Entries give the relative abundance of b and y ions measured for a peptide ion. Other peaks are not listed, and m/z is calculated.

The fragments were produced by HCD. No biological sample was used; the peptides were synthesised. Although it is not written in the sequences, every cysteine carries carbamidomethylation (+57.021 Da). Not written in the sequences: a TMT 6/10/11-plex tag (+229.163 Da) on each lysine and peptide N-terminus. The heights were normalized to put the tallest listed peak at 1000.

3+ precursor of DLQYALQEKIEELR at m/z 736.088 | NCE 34
175.1190		500 y1+
288.2030		1000 y2+
345.1971		250 b1+
960.0300		500 b12++

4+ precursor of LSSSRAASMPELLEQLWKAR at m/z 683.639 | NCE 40
175.1190		852 y1+
246.1561		74 y2+
343.2543		204 b1+
380.7294		167 b5++
395.2503		74 y4++
430.2863		93 b2+
495.2825		167 b8++
515.8216		241 y6++
517.3184		74 b3+
560.8027		333 b9++
580.3429		111 y7++
603.4139		93 y3+
604.3503		93 b4+
609.3291		37 b10++
636.8849		93 y8++
673.8504		1000 b11++
693.4269		204 y9++
730.3925		500 b12++
757.9482		74 y10++
786.9345		204 b13++
789.4933		185 y4+
797.1002		93 y19+++
806.4746		556 y11++
829.4662		56 b18+++
851.4558		278 b14++
871.9949		56 y12++
902.5773		148 y5+
915.4850		167 b15++
986.5480		56 y15++
1030.6359		111 y6+
1159.6785		130 y7+
1272.7626		74 y8+

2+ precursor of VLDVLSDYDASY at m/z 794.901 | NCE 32
182.0812		230 y1+
269.1132		330 y2+
329.2386		70 b1+
340.1503		20 y3+
442.3227		80 b2+
557.3496		430 b3+
656.4180		1000 b4+
769.5021		930 b5+
856.5341		310 b6+
971.5611		920 b7+
1134.6244		110 b8+
1249.6514		370 b9+
1320.6885		150 b10+
1407.7205		10 b11+

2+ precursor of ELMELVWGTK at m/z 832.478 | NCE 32
359.2128		450 b1+
376.2757		280 y1+
472.2969		380 b2+
477.3234		170 y2+
534.3448		700 y3+
603.3373		290 b3+
720.4242		1000 y4+
732.3799		700 b4+
819.4926		460 y5+
845.4640		790 b5+
932.5767		310 y6+
944.5324		930 b6+
1061.6193		240 y7+
1130.6117		210 b7+
1187.6332		100 b8+
1192.6598		260 y8+
1288.6809		70 b9+
1305.7438		200 y9+

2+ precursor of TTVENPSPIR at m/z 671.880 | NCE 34
175.1190		869 y1+
288.2030		20 y2+
331.2179		525 b1+
385.2558		222 y3+
432.2656		323 b2+
472.2878		51 y4+
531.3340		374 b3+
569.3406		475 y5+
660.3766		1000 b4+
683.3835		909 y6+
774.4195		950 b5+
812.4261		222 y7+
871.4723		81 b6+
911.4945		172 y8+
958.5043		556 b7+
1012.5422		404 y9+
1168.6411		172 b9+

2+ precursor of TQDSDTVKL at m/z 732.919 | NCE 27
331.2179		200 b1+
459.2765		110 b2+
489.3598		220 y2+
574.3034		1000 b3+
588.4282		60 y3+
661.3354		50 b4+
667.3718		750 b8++
689.4759		660 y4+
776.3624		660 b5+
804.5028		80 y5+
877.4100		60 b6+
891.5349		670 y6+
976.4785		90 b7+
1006.5618		70 y7+
1134.6204		80 y8+